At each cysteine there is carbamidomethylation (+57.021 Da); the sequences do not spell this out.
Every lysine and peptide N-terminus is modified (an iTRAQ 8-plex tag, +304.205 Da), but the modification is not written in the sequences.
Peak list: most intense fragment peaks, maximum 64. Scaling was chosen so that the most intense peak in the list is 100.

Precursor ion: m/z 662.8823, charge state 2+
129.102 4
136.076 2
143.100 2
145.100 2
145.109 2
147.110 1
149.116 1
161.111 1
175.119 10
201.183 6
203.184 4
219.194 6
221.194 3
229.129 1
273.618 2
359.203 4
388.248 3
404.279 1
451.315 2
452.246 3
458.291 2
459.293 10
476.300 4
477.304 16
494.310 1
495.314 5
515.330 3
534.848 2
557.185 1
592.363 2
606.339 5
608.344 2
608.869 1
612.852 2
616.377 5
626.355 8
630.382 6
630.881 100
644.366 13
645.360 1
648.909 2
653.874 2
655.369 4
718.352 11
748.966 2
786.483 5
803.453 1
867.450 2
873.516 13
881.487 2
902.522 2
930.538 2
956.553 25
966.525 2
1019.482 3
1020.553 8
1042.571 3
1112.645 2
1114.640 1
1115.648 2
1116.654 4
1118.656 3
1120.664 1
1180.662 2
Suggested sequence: no reliable match

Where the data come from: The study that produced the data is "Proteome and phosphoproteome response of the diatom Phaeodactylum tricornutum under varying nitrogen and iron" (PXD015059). Organism: Phaeodactylum tricornutum. The sample: material: cells; fraction: fraction 4. MS used: LTQ Orbitrap Velos.